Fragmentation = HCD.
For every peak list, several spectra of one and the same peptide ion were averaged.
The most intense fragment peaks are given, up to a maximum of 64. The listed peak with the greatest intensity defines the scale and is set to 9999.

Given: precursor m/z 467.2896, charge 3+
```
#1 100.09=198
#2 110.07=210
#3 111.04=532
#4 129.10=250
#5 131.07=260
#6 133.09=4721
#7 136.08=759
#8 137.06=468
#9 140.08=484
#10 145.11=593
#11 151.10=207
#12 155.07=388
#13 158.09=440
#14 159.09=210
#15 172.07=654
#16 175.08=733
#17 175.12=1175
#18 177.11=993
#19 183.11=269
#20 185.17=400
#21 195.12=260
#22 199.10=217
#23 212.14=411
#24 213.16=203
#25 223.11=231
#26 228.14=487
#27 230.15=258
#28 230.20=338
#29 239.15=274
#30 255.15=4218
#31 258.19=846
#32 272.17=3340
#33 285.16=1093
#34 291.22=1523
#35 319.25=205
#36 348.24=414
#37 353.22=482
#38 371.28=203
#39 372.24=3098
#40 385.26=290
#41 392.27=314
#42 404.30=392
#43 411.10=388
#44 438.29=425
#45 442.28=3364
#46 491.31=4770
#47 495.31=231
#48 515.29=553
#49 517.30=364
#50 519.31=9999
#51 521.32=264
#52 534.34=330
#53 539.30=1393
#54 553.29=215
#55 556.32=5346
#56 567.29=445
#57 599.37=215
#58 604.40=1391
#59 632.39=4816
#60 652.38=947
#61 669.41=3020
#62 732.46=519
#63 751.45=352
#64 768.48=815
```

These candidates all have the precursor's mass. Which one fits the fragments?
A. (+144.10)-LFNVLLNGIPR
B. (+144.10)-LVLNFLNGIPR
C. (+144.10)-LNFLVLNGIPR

Answer: C ((+144.10)-LNFLVLNGIPR). Per candidate, the matched b and y ions number 8 for A, 7 for B and 11 for C.

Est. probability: 99%
Peak identities: 145.11 cleaved tag, 158.09 y1-NH3, 172.07 internal NG, 175.12 y1, 185.17 internal LV-CO, 213.16 internal LV, 228.14 internal LN, 230.20 a1, 255.15 y2-NH3, 258.19 b1, 272.17 y2, 285.16 internal LNG, 372.24 b2, 385.26 y3, 442.28 y4, 491.31 a3, 519.31 b3, 539.30 y5-NH3, 556.32 y5, 604.40 a4, 632.39 b4, 652.38 y6-NH3, 669.41 y6, 751.45 y7-NH3, 768.48 y7